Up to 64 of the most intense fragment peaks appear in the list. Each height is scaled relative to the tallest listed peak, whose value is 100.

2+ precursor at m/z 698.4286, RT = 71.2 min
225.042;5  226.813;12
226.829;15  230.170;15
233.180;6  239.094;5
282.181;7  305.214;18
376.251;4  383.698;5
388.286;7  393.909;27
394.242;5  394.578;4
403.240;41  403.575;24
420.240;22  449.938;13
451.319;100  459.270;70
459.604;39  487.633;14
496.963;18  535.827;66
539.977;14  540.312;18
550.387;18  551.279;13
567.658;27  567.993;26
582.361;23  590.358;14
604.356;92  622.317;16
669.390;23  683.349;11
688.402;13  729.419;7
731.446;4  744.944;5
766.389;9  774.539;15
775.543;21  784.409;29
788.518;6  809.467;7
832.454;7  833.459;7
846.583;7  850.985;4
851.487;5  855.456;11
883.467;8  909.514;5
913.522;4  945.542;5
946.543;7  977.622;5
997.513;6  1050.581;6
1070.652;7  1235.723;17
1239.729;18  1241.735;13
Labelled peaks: 305.214 (tag ion); 420.240 (b1); 451.319 (y1); 551.279 (b2); 622.317 (b3); 774.539 (y4); 832.454 (b5); 945.542 (b6)
Best match: (+304.21)-DMAPLLK(+304.21), probability 0.65; (+304.21)-DMAPILK(+304.21), probability 0.25
The I/L forms fit the peaks equally well.

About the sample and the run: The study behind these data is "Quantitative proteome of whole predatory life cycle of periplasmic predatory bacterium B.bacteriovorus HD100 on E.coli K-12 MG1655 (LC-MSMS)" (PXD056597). The sample was taken from Bdellovibrio bacteriovorus HD100. Conditions of this sample: strain: HD100 and K-12 MG1655; material: cell pellet; genotype: wild type; medium: Ca/HEPES buffer. Proteins were cut into peptides with trypsin. Spectrometer: Orbitrap Fusion Lumos.